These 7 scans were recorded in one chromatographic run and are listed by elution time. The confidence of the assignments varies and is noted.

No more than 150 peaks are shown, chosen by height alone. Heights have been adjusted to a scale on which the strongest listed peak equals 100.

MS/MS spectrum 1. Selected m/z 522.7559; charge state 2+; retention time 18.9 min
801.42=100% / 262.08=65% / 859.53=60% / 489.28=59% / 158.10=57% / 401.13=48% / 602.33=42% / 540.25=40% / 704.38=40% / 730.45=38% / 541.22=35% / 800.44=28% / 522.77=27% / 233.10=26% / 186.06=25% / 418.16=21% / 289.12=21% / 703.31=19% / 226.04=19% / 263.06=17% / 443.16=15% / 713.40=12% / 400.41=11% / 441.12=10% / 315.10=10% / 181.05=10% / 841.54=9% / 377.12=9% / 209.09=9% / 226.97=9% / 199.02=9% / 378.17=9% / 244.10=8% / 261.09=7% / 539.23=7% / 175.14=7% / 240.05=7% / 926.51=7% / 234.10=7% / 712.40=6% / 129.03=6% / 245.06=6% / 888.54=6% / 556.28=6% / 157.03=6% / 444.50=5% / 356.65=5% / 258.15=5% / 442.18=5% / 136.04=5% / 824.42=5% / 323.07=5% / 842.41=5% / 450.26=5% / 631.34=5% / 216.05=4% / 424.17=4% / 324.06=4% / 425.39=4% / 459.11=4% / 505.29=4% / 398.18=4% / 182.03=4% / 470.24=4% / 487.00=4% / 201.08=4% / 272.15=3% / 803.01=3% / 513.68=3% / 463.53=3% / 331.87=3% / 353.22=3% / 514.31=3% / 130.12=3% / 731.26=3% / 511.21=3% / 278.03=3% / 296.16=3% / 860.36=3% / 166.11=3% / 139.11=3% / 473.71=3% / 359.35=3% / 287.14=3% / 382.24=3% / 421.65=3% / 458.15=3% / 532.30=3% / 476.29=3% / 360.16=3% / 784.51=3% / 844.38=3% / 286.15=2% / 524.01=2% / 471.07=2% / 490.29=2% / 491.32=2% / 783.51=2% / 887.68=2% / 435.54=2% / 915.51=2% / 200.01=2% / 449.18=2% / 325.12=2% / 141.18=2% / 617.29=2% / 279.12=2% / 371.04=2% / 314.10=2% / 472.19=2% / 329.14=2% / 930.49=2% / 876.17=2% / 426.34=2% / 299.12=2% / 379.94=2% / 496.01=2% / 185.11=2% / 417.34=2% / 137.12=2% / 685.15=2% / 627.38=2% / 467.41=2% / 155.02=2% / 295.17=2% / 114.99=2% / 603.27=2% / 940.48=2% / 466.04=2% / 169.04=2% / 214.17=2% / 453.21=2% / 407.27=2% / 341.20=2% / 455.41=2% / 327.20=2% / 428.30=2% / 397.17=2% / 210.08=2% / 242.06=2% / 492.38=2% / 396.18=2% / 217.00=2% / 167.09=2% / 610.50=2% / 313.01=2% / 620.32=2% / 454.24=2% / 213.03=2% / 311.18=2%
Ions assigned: y8 (859.53); y5 (489.28); a2 (158.10); y4-NH3 (401.13); y6 (602.33); y7 (730.45); b2 (186.06); y4 (418.16); y3 (289.12); b4 (443.16); y7-NH3 (713.40); b3 (315.10); b5-NH3 (539.23); y1 (175.14); y7-H2O (712.40); b5 (556.28); y3-NH3 (272.15); y7 iso1 (731.26); y8 iso1 (860.36); a3 (287.14); y5 iso1 (490.29); y9 (930.49); y6 iso1 (603.27)
Proposed sequence: (cam)-GAEQLAEGGR (fair, 65%)

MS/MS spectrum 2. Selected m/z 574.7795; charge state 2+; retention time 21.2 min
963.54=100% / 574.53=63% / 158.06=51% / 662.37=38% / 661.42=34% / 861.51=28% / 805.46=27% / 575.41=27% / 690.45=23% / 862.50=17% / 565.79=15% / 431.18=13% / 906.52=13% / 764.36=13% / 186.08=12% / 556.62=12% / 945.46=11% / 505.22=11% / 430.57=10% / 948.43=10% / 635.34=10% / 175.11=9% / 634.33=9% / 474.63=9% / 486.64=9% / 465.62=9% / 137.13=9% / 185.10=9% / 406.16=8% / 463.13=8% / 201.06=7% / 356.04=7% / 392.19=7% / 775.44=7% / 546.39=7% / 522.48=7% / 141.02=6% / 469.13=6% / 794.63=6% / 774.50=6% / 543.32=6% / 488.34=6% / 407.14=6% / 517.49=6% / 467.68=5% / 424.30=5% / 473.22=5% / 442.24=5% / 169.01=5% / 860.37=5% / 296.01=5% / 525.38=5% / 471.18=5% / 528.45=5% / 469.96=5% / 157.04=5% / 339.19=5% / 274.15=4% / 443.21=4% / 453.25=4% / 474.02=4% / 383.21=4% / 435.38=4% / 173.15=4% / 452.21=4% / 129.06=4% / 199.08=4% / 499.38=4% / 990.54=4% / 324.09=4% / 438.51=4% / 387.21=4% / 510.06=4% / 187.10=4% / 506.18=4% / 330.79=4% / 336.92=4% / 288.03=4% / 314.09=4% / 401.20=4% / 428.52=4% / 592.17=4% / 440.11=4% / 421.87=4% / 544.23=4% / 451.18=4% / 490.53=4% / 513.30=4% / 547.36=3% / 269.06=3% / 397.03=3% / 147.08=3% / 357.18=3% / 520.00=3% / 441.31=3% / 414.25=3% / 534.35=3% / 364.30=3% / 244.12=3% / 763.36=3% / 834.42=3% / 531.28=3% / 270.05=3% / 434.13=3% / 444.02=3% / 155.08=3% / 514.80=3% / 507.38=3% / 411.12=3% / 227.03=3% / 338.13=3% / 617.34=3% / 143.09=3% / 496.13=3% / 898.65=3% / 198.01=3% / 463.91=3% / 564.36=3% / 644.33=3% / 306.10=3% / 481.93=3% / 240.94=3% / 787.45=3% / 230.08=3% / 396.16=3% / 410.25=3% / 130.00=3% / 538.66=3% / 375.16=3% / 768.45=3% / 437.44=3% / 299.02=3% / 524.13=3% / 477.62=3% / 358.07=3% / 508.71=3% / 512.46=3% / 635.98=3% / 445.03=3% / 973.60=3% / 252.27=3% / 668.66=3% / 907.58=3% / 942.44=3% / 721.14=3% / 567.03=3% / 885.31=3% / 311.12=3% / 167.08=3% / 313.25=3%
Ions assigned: y9 (963.54); a2 (158.06); b7 (661.42); y7 (805.46); y6 (690.45); precursor-H2O++ (565.79); y8 (906.52); b2 (186.08); y9-H2O (945.46); y1 (175.11); y4 (488.34); y2 (274.15); y7-H2O (787.45); y8 iso1 (907.58)
Proposed sequence: (cam)-GAGTDDSTLVR (fair, 70%); or GAGTD(cam)DSTLVR (speculative, 5%)

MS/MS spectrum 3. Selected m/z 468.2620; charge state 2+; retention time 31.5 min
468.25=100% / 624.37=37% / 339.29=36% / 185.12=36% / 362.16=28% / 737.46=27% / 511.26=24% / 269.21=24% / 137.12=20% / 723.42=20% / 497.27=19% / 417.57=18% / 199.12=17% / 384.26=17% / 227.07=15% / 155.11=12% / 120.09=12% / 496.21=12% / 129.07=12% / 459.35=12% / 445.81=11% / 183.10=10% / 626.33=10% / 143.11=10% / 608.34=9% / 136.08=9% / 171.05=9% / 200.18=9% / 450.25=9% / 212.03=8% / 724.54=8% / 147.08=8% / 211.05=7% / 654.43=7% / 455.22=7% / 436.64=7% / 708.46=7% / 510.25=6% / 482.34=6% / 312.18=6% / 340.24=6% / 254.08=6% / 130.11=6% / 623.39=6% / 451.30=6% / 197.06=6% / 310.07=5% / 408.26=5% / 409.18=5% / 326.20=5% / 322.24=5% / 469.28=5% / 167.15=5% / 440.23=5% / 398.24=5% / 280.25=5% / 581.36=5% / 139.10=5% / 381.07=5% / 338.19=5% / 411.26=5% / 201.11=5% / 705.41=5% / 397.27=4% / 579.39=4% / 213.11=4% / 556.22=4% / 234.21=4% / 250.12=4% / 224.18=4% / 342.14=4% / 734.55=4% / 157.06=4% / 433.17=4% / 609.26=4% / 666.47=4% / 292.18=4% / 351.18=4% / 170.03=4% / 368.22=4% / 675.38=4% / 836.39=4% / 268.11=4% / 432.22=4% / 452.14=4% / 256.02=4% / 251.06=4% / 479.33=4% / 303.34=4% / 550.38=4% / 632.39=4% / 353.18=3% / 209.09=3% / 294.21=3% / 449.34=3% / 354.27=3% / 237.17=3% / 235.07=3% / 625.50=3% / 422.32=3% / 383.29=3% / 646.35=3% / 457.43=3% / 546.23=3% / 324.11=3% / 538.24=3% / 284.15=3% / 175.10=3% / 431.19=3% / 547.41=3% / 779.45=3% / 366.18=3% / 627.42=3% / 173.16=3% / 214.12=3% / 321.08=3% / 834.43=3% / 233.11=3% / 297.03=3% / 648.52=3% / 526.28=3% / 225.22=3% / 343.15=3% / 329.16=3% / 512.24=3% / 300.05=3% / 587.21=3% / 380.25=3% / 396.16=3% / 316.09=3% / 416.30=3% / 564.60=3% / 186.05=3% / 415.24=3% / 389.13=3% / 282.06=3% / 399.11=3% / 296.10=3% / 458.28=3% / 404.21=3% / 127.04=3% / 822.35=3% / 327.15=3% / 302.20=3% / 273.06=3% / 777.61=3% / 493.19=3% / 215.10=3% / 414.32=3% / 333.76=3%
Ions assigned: y6 (624.37); y3 (339.29); y1 (185.12); y7 (737.46); y5 (511.26); b2 (199.12); precursor-H2O++ (459.35); a2 (171.05); b7 (654.43); b5 (482.34); b3 (312.18); y3-NH3 (322.24); y1-H2O (167.15); b3-H2O (294.21); y6 iso1 (625.50); a3 (284.15); y8 (834.43); y5 iso1 (512.24); y2 (282.06); y5-H2O (493.19)
Proposed sequence: TPLLGDGPR(+10) (firm, 99%)
Modifications: a heavy SILAC label on R9

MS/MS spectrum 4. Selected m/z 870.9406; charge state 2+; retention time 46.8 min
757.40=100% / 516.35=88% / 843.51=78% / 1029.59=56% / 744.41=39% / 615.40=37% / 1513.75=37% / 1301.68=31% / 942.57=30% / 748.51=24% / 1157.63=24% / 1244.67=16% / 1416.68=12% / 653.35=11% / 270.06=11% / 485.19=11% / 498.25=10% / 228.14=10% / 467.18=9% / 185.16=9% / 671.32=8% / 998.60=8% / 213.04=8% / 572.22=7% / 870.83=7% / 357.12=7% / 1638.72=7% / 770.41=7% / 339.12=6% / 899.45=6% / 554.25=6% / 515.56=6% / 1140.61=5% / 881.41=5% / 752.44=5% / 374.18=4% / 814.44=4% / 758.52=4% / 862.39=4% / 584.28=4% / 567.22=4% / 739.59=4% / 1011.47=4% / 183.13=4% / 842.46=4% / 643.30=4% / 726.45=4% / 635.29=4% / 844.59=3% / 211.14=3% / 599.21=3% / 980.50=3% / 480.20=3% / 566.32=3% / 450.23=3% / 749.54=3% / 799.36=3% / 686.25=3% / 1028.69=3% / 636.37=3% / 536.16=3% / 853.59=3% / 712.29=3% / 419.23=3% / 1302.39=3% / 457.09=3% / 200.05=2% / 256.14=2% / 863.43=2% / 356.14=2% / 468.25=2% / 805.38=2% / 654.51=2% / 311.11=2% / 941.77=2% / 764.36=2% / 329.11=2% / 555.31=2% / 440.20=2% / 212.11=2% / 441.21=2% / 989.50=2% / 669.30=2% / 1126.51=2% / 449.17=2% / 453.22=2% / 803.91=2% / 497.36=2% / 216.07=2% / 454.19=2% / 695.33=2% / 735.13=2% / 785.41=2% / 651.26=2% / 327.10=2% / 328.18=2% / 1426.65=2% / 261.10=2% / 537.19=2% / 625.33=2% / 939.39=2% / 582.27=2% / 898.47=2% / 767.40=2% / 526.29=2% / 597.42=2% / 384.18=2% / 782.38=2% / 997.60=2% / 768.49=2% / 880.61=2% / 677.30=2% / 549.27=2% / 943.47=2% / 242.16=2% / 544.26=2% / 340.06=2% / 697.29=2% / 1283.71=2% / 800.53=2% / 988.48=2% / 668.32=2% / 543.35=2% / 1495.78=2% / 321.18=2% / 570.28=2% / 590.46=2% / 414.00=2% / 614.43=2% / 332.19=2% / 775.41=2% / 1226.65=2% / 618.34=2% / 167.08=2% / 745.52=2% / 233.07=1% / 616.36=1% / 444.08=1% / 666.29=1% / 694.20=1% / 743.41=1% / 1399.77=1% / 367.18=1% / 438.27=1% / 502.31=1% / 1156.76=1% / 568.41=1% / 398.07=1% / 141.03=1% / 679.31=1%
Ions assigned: y14++ (757.40); y4 (516.35); y7 (843.51); y9 (1029.59); y6 (744.41); y5 (615.40); y14 (1513.75); y12 (1301.68); y8 (942.57); y14-H2O++ (748.51); y10 (1157.63); y11 (1244.67); y13 (1416.68); y4-H2O (498.25); b2 (228.14); y1 (185.16); y10-NH3 (1140.61); b9-NH3 (881.41); y15++ (814.44); b6 (584.28); b6-NH3 (567.22); y9-H2O (1011.47); y6-H2O (726.45); y7 iso1 (844.59); b2-NH3 (211.14); b10-NH3 (980.50); b5-NH3 (480.20); b6-H2O (566.32); b8 (799.36); b7 (712.29); y3 (419.23); y2 (256.14); b4 (440.20); b11 (1126.51); b5 (497.36); b7-NH3 (695.33); y8 iso1 (943.47); b8 iso1 (800.53); y6 iso1 (745.52); y5 iso1 (616.36); b6-NH3 iso1 (568.41)
Proposed sequence: INPDGSQSVVEVPYAR(+10) (firm, 99%)
Modifications: a heavy SILAC label on R16

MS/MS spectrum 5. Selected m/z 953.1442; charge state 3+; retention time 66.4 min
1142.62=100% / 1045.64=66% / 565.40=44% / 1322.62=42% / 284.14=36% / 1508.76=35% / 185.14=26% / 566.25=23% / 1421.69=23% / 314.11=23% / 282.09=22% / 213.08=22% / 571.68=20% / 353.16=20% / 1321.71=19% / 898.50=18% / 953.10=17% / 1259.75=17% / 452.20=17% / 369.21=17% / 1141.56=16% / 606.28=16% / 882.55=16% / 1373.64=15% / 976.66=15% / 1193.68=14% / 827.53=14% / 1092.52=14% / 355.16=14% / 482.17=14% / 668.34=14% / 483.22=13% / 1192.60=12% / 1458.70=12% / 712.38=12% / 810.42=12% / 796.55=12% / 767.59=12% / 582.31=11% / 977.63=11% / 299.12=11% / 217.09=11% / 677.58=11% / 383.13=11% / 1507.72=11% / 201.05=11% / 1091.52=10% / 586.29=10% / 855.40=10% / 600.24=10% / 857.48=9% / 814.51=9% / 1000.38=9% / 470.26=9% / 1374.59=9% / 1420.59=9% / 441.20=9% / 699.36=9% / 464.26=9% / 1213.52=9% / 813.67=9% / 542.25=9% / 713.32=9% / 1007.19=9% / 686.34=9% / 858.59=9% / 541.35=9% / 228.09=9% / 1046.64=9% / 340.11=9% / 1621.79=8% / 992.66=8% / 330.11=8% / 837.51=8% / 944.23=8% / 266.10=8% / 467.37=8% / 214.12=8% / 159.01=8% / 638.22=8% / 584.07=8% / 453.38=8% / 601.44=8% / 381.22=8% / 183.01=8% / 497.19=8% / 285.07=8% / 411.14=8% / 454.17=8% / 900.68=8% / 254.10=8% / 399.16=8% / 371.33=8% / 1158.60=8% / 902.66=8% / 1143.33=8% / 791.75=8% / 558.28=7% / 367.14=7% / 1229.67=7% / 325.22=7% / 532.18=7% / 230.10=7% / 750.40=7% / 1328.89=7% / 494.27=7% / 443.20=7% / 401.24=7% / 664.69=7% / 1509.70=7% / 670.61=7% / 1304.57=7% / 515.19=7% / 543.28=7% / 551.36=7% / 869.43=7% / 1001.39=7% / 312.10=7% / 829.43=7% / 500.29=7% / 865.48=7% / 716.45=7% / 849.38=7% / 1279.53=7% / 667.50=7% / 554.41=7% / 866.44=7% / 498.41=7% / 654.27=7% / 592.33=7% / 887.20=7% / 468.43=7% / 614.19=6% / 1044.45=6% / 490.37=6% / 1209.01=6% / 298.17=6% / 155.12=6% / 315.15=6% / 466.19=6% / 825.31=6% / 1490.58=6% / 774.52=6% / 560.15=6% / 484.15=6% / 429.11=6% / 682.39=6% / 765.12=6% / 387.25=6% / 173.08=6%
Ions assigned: y10 (1142.62); y9 (1045.64); y1 (185.14); y2 (314.11); y8 (898.50); b4-H2O (369.21); y14 (1458.70); b7 (814.51); y11 (1213.52); y4 (542.25); b6 or y13++ (686.34); y9 iso1 (1046.64); immonium W (159.01); b23++ (1158.60); b11 (1229.67); b5 (500.29); b4 (387.25); a2 (173.08)
Proposed sequence: VTVSLWQGETQVASGTAPFGGEIIDER(+10) (firm, 98%)
Modifications: a heavy SILAC label on R27

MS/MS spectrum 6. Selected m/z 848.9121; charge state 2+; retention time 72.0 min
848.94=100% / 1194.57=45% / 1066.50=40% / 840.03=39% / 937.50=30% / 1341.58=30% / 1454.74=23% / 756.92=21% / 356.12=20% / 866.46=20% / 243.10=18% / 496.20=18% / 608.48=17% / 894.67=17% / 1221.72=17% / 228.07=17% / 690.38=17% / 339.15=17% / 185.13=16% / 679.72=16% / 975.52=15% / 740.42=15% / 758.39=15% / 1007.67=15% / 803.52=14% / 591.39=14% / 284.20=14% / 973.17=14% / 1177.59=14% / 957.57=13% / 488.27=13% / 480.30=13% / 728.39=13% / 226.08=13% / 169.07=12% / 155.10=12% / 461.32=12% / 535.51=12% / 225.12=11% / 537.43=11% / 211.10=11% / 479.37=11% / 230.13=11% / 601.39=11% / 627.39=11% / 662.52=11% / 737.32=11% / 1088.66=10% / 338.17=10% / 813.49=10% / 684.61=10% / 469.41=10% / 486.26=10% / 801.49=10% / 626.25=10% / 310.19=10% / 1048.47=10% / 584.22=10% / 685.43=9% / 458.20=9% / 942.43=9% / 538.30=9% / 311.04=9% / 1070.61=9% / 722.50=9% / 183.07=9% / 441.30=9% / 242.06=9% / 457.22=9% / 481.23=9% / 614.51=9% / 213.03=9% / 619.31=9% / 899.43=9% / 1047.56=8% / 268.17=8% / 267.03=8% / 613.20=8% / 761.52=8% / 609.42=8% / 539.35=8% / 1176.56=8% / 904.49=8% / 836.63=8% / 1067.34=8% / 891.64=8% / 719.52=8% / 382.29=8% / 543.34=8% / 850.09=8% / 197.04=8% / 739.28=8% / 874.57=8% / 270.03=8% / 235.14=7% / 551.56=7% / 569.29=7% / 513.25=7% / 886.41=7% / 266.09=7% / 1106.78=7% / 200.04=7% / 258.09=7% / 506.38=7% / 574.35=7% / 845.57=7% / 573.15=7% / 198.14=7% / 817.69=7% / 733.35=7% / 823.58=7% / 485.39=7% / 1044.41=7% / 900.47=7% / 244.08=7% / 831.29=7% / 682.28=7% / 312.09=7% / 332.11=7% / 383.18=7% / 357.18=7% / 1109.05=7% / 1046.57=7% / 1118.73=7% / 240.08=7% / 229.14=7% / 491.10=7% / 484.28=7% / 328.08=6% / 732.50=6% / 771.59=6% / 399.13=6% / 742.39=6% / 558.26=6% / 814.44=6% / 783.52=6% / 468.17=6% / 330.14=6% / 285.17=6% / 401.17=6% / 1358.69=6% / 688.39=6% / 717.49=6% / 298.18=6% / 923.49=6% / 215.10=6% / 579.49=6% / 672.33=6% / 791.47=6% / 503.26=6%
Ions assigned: y9 (1194.57); y8 (1066.50); precursor-H2O++ (840.03); y7 (937.50); y10 (1341.58); y11 (1454.74); b3 (356.12); y6 (866.46); b2 (243.10); y4 (608.48); b3-NH3 (339.15); y1 (185.13); b2-NH3 (226.08); y3 (461.32); b2-H2O (225.12); y5 (737.32); b3-H2O (338.17); y7++ (469.41); b4-NH3 (486.26); y8-H2O (1048.47); b8-H2O (942.43); y4 iso1 (609.42); y9-H2O (1176.56); y8 iso1 (1067.34); b3 iso1 (357.18); b6-H2O (742.39); y2-H2O (330.14); a2 (215.10); b4 (503.26)
Proposed sequence: QNLFQEAEEFLYR(+10) (firm, 99%)
Modifications: a heavy SILAC label on R13

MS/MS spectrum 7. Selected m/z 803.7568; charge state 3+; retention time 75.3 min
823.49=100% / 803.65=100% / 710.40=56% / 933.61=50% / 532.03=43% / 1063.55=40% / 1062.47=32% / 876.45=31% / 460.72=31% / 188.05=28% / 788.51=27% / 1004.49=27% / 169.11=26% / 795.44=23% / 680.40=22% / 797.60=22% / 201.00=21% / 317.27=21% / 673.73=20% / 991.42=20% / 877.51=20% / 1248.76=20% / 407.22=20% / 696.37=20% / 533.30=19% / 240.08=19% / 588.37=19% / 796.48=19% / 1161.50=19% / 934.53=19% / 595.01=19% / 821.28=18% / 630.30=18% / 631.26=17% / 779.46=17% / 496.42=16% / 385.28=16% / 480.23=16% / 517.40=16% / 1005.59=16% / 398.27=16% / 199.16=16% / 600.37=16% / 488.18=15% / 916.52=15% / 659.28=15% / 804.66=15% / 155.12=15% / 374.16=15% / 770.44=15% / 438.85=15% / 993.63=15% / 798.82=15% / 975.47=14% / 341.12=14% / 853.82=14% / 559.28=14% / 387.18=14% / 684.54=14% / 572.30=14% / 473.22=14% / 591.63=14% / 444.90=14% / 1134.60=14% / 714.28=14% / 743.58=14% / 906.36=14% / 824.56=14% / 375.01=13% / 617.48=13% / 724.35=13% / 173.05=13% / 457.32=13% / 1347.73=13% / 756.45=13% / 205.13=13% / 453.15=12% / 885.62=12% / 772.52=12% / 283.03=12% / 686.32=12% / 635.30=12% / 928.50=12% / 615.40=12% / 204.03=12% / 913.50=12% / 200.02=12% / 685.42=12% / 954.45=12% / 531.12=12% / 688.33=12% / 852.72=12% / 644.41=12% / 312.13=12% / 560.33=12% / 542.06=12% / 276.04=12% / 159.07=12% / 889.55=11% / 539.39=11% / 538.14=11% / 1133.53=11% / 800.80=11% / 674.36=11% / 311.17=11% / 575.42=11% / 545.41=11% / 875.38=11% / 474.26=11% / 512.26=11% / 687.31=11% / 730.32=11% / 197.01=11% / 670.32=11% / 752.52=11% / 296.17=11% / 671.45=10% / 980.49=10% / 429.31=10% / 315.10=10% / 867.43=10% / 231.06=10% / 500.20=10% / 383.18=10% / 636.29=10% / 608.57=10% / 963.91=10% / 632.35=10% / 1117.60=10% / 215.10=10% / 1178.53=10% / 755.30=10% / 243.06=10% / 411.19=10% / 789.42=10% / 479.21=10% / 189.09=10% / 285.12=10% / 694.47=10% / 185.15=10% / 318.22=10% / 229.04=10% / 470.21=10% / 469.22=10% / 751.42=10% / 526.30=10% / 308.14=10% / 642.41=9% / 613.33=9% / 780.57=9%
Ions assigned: b7 (823.49); b6 (710.40); b10++ (532.03); y10 (1063.55); b10 (1062.47); b8++ (460.72); y8 (788.51); y3 (317.27); b9 (991.42); y12 (1248.76); b3 (407.22); y6 (588.37); y5 (517.40); y9 (916.52); y11 (1134.60); b7 iso1 (824.56); y13 (1347.73); y8 iso1 (789.42); b2 (308.14)
Proposed sequence: (cam)-HLVMGDIPAAVNAFQEAASLLGK (tentative, 60%); or H(cam)LVMGDIPAAVNAFQEAASLLGK (speculative, 10%)

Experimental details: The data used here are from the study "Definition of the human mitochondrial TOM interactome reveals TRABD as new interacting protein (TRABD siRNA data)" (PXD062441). In terms of species, the sample is from Homo sapiens. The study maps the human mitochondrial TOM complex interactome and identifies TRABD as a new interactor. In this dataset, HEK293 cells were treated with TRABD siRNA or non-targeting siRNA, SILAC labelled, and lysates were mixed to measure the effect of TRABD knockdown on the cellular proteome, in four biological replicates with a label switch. SILAC-labelled HEK293 Flp-In T-REx cells, siRNA knockdown for 72 h, equal lysate amounts mixed, urea lysis, reduction/alkylation, tryptic in-solution digestion; Vanquish Neo UHPLC coupled to Orbitrap Ascend Tribrid. The sample: strain: HEK293 Flp-In T-REx; material: whole cell lysate; medium: SILAC DMEM high glucose with 10% dialyzed FBS; time: 72 h after siRNA transfection; silac mix: TRABD siRNA versus non-targeting siRNA. Enzyme used for proteolysis: trypsin. For these measurements the instrument was Orbitrap Ascend and fragmentation was done by HCD. The fragment scans are low resolution (about ±0.5 m/z).